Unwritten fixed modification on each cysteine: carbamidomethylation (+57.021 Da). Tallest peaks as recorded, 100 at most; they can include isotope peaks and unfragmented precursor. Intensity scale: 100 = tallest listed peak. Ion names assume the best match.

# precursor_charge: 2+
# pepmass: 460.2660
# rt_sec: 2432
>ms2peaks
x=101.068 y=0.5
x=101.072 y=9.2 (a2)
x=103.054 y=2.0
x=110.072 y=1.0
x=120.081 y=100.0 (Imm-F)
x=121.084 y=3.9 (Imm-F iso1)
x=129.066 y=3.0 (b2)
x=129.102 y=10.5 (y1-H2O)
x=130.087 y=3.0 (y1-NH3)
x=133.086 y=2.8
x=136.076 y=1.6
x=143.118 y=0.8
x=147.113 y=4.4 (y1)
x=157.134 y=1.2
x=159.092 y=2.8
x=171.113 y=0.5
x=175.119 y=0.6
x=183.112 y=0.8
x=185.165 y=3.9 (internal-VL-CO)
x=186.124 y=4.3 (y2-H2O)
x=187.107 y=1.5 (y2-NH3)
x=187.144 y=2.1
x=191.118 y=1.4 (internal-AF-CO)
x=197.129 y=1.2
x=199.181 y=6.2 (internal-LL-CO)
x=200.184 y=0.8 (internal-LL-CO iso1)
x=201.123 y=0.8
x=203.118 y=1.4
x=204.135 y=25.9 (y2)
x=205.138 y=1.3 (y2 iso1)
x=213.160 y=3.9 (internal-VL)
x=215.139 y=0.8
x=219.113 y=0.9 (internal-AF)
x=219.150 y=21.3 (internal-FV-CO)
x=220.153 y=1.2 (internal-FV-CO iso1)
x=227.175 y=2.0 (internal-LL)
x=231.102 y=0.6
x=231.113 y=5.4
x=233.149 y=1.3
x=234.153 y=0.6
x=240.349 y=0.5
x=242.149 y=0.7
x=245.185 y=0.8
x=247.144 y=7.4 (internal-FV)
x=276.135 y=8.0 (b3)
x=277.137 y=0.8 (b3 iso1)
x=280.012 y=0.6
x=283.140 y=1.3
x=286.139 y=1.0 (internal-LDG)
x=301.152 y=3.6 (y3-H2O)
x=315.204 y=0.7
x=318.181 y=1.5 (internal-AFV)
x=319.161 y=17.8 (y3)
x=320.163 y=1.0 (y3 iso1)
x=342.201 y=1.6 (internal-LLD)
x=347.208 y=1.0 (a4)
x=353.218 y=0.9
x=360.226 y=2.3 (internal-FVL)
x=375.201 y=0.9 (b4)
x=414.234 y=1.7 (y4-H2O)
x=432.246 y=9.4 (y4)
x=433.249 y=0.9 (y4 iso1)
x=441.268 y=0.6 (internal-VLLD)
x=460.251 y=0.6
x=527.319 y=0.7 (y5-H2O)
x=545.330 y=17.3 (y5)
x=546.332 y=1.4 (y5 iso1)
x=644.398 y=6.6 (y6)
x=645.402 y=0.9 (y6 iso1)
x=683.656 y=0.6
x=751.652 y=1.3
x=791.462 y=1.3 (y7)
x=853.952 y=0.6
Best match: GAFVLLDGK
Posterior probability: 99%
Precursor error: -0.0 ppm | Explained intensity: 89% | Bond coverage: 7 of 8

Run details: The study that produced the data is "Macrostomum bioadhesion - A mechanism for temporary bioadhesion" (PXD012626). The biological source of the sample is Macrostomum lignano. The sample: strain: DV1. Digestion was done with trypsin. Note that the data were acquired on Q Exactive with HCD fragmentation.